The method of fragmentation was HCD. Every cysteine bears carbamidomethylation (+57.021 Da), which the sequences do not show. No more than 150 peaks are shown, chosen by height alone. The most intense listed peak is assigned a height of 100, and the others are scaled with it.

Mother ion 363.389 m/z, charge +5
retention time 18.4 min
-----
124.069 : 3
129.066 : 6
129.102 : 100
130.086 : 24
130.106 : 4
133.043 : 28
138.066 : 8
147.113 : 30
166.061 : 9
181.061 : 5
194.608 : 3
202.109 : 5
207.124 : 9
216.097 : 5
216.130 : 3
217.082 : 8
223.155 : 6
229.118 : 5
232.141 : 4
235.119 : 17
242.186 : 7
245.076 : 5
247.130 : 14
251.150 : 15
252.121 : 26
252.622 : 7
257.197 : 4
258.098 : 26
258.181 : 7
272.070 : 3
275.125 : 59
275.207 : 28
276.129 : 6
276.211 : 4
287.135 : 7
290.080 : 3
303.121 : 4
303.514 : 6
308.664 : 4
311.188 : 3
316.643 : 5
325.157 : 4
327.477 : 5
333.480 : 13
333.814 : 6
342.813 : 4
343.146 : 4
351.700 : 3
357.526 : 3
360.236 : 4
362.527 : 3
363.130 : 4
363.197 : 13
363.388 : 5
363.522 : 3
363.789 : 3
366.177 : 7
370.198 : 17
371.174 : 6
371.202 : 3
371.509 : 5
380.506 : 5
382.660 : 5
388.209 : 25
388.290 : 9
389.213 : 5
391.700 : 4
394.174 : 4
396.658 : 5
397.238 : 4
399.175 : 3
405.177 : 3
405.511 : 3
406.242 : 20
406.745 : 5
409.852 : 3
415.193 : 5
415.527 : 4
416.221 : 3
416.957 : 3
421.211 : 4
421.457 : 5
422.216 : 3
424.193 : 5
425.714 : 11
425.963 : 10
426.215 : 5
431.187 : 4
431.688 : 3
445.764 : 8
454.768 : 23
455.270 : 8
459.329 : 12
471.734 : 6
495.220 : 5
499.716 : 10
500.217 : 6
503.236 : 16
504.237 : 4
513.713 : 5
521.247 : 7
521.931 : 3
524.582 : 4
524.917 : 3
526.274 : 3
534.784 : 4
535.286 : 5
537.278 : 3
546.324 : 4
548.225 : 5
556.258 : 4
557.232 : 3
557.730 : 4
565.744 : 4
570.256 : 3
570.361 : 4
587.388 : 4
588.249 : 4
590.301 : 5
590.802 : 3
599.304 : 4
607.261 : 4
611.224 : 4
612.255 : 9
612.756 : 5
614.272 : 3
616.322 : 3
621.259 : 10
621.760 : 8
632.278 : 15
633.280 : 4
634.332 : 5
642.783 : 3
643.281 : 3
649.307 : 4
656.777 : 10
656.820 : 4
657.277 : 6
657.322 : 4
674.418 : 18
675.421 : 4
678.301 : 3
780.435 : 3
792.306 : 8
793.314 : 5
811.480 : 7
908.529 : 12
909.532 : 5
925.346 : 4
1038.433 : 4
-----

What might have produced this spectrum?
IHHLDECPHSQALKK
Probability: 99%

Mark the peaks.
147.113 y1; 275.207 y2; 388.290 y3; 459.329 y4; 587.388 y5; 674.418 y6; 811.480 y7; 406.242 y7++; 908.529 y8; 454.768 y8++; 303.514 y8+++; 534.784 y9++; 599.304 y10++; 656.820 y11++; 251.150 b2; 388.209 b3; 194.608 b3++; 616.322 b5; 308.664 b5++; 570.256 b9++; 380.506 b9+++; 129.102 y1-H2O; 130.086 y1-NH3; 257.197 y2-H2O; 258.181 y2-NH3; 570.361 y5-NH3; 397.238 y7-H2O++; 445.764 y8-H2O++; 526.274 y9-NH3++; 590.301 y10-H2O++; 370.198 b3-H2O; 223.155 a2; 363.388 prec^5; 287.135 int SQA; 366.177 int HLD; 424.193 int HSQA; 495.220 int HLDE; 503.236 int HHLD; 521.247 int PHSQA; 634.332 int PHSQAL; 133.043 imm. C(cam); 130.106 y1-H2O 13C; 276.211 y2 13C; 371.202 b3-H2O 13C; 389.213 b3 13C; 406.745 y7++ 13C; 455.270 y8++ 13C; 504.237 int HHLD 13C; 535.286 y9++ 13C; 590.802 y10-H2O++ 13C; 657.322 y11++ 13C; 675.421 y6 13C; 909.532 y8 13C

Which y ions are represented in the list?
y1, y2, y3, y4, y5, y6, y7, y8, y9, y10 and y11.

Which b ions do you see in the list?
b2, b3, b5 and b9.